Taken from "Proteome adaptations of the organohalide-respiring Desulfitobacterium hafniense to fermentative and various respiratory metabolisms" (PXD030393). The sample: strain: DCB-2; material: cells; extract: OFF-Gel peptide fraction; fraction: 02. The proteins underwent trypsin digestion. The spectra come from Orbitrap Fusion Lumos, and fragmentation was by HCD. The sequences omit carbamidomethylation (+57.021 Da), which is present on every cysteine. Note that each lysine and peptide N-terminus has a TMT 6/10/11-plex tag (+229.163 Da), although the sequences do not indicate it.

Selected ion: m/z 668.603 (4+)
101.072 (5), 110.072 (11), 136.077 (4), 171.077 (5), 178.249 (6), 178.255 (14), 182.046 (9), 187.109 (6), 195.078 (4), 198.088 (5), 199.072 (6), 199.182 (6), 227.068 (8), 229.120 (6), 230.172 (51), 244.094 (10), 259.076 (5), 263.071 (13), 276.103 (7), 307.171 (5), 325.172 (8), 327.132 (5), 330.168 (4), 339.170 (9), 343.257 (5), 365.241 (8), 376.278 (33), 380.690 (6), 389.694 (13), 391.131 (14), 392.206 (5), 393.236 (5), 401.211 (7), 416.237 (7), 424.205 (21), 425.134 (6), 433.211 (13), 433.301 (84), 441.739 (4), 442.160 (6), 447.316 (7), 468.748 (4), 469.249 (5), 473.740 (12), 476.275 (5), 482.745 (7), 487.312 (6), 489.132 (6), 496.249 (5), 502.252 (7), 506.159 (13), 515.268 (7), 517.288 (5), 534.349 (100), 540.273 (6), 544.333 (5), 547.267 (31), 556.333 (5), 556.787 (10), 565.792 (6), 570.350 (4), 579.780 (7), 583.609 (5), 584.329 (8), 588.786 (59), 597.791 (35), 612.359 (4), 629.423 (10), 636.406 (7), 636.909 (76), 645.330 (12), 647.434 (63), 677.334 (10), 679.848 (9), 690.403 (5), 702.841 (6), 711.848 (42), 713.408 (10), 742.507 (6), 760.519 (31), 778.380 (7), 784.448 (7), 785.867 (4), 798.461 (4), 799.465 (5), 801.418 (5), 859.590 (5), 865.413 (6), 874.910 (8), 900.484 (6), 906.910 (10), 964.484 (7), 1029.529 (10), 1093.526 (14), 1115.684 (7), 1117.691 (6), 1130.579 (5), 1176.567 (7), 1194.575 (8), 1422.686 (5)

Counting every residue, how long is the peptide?
It contains 19 residues.

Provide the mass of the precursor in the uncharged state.
Evaluating 4 × (m/z − 1.00728) gives 2670.383 Da.

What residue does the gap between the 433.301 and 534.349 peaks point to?
Taking the difference yields 101.048, in agreement with threonine (T), residue mass 101.048.

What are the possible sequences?
YM(+15.99)HTSVETIDM(+15.99)QDVILTGK (confidence 0.99)

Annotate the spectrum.
- 534.349: y3
- 433.301: y2
- 647.434: y4
- 588.786: b8-H2O^2
- 230.172: cleaved tag
- 711.848: b10^2
- 597.791: b8^2
- 376.278: y1
- 547.267: b7^2
- 760.519: y5
- 424.205: b5-H2O^2
- 1093.526: b7
- 391.131: int. DM(+15.99)Q
- 263.071: int. DM(+15.99)
- 389.694: b4^2
- 506.159: int. DM(+15.99)QD
- 433.211: b5^2
- 473.740: b6-H2O^2
- 645.330: b9-H2O^2
- 110.072: imm H
- 629.423: y4-H2O
- 906.910: b13^2
- 677.334: b3
- 244.094: int. QD
- 1029.529: b7-CH4SO
- 339.170: b3^2
- 1194.575: b8
- 365.241: a1
- 964.484: b6
- 778.380: b4
- 482.745: b6^2
- 1176.567: b8-H2O
- 276.103: int. M(+15.99)Q
- 380.690: b4-H2O^2
- 702.841: b10-H2O^2
- 540.273: b2
- 742.507: y5-H2O
- 187.109: int. SV
- 900.484: b6-CH4SO
- 229.120: int. VE
- 865.413: b5
- 476.275: b2-CH4SO
- 1422.686: b10
- 393.236: b1
- 1130.579: b8-CH4SO
- 801.418: b5-CH4SO
- 859.590: y6
- 101.072: imm Q
- 330.168: b3-H2O^2
- 136.077: imm Y

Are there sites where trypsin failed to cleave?
No site was missed.

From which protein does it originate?
Peptidase M42 family protein (Dhaf_2768, B8FX73), residues 316 to 334.